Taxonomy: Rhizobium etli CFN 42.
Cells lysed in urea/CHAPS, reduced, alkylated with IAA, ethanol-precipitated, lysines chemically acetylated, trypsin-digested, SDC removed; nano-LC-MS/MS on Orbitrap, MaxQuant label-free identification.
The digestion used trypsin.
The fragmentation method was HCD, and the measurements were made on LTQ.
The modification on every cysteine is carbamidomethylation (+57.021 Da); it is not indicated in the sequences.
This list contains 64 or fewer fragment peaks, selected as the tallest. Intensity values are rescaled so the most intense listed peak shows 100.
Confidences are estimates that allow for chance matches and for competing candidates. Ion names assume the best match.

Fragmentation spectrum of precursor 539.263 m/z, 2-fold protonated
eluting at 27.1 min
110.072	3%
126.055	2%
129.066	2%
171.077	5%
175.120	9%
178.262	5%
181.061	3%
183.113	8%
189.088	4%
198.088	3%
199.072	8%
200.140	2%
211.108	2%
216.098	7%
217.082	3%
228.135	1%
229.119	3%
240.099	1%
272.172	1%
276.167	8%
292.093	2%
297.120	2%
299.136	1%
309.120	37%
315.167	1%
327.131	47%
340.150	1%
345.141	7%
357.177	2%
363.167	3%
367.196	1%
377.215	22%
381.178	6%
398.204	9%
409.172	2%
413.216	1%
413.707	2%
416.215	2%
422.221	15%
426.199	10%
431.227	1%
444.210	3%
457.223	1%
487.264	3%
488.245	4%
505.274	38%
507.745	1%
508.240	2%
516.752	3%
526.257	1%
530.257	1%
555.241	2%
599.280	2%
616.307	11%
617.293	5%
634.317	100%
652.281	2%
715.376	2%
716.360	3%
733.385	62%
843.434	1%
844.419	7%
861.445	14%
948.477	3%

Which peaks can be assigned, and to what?
175.120 y1 +R, 276.167 y2 +T, 377.215 y3 +T, 505.274 y4 +Q, 634.317 y5 +E, 733.385 y6 +V, 367.196 y6^2, 861.445 y7 +Q, 431.227 y7^2, 948.477 y8 +S, 217.082 b2 +ES, 345.141 b3 +Q, 444.210 b4 +V, 487.264 y4-H2O, 488.245 y4-NH3, 616.307 y5-H2O, 617.293 y5-NH3, 715.376 y6-H2O, 716.360 y6-NH3, 843.434 y7-H2O, 844.419 y7-NH3, 422.221 y7-H2O^2, 199.072 b2-H2O, 327.131 b3-H2O, 426.199 b4-H2O, 555.241 b5-H2O, 189.088 a2, 416.215 a4, 530.257 prec-H2O^2, 198.088 internal-SQ-H2O, 200.140 internal-QV-CO, 211.108 internal-VE-H2O, 216.098 internal-SQ, 228.135 internal-QV, 229.119 internal-VE, 315.167 internal-SQV, 357.177 internal-QVE

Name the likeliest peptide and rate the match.
ESQVEQTTR (99%)

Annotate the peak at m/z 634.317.
Assignment for m/z 634.317: y5, i.e. the last 5 residues (EQTTR), charge 1+.

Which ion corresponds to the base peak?
Ion: y5. m/z: 634.317. Corresponds to the last 5 residues (EQTTR), charge 1+.

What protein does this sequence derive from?
Exopolyphosphatase protein (ppx1, Q2KC37), residues 48 to 56.